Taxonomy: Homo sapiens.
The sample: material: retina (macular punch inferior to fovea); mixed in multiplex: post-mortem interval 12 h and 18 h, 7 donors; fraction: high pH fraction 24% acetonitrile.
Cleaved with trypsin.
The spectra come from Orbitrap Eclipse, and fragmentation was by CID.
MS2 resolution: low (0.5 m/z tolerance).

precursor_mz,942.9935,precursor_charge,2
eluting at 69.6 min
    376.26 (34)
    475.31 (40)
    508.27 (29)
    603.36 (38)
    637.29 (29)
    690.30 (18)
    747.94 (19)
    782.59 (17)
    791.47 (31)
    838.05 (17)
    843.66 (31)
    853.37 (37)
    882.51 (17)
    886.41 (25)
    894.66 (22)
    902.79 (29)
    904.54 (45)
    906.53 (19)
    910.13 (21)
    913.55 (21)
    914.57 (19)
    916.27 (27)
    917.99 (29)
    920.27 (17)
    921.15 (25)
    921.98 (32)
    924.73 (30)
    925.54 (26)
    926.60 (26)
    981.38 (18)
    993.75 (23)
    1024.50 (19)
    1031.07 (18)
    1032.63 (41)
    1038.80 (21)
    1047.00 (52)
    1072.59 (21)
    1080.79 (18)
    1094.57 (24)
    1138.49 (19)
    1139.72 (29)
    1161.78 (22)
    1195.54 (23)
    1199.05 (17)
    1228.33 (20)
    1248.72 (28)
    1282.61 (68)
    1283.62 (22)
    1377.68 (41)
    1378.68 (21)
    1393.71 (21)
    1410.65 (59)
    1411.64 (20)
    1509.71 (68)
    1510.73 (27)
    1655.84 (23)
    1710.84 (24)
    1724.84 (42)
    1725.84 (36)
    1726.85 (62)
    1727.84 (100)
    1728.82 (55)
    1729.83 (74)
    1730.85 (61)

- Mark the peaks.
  {"y3": 508.27, "y4": 637.29, "y6": 853.37, "y7": 981.38, "y8": 1094.57, "y9": 1195.54, "y10": 1282.61, "y11": 1410.65, "y12": 1509.71, "b1": 376.26, "b2": 475.31, "b3": 603.36, "b4": 690.30, "b5": 791.47, "b6": 904.54, "b7": 1032.63, "b9": 1248.72, "b10": 1377.68, "b12": 1710.84, "y11-NH3": 1393.71, "y10 isotope": 1283.62, "b10 isotope": 1378.68, "y11 isotope": 1411.64, "y12 isotope": 1510.73}

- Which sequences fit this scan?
  [TMTpro]-AVQSTLQSEEWFR [99%]

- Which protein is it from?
  Neurofilament heavy polypeptide (NEFH, P12036), residues 282 to 294.

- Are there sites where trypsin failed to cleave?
  No site was missed.